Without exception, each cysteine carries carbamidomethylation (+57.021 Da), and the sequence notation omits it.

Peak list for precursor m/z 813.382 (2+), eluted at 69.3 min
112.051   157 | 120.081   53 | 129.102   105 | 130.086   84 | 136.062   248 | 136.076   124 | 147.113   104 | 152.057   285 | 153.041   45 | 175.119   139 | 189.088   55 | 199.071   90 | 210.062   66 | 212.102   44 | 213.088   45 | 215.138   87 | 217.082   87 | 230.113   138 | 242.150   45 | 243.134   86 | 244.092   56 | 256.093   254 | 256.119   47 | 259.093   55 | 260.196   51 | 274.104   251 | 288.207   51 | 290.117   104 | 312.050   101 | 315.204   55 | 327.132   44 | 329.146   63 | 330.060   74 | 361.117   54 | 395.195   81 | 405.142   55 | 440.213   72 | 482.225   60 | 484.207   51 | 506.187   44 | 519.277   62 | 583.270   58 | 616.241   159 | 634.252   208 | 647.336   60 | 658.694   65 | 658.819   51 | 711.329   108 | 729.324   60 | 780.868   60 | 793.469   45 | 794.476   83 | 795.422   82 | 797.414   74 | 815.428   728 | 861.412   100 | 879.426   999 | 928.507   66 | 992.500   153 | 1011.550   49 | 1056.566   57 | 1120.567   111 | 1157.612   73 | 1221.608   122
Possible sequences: {"DTGMTGAIPAGATSM[Oxidation]TK": "99%"}
Modified residues: oxidation on M15
Share of listed intensity explained: 55%
Cleavages seen: 11 of 16
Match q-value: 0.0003
Protein match: CUB-like domain-containing protein (dct-17, O02360)
Neutral mass: 1624.749 Da
Stretches of unproven order: D1-T2, G6-A7, P9-A10, G11-A12, M15-T16
Assignments:
112.051   157 ? | 120.081   53 ? | 129.102   105 y1-H2O+ | 130.086   84 y1-NH3+ | 136.062   248 ? | 136.076   124 ? | 147.113   104 y1+ | 152.057   285 ? | 153.041   45 ? | 175.119   139 ? | 189.088   55 a2+ | 199.071   90 b2-H2O+ | 210.062   66 ? | 212.102   44 internal TGA-H2O | 213.088   45 ? | 215.138   87 ? | 217.082   87 b2+ | 230.113   138 internal TGA | 242.150   45 internal GAI | 243.134   86 ? | 244.092   56 ? | 256.093   254 b3-H2O+ | 256.119   47 ? | 259.093   55 ? | 260.196   51 ? | 274.104   251 b3+ | 288.207   51 ? | 290.117   104 internal TGM | 312.050   101 ? | 315.204   55 ? | 327.132   44 ? | 329.146   63 ? | 330.060   74 ? | 361.117   54 ? | 395.195   81 y3+ | 405.142   55 b4+ | 440.213   72 y9++ | 482.225   60 y4+ | 484.207   51 ? | 506.187   44 b5+ | 519.277   62 y5-CH4SO+ | 583.270   58 y5+ | 616.241   159 b7-H2O+ | 634.252   208 b7+ | 647.336   60 y7-CH4SO+ | 658.694   65 ? | 658.819   51 ? | 711.329   108 y7+ | 729.324   60 b8-H2O+ | 780.868   60 ? | 793.469   45 ? | 794.476   83 ? | 795.422   82 ? | 797.414   74 ? | 815.428   728 ? | 861.412   100 y9-H2O+ | 879.426   999 y9+ | 928.507   66 y10-CH4SO+ | 992.500   153 y10+ | 1011.550   49 ? | 1056.566   57 y12-CH4SO+ | 1120.567   111 y12+ | 1157.612   73 y13-CH4SO+ | 1221.608   122 y13+

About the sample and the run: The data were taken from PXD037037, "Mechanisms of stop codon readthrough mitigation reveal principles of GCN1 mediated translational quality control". The study's record names Caenorhabditis elegans and Homo sapiens. The protease used was trypsin. These are HCD spectra acquired on Q Exactive HF.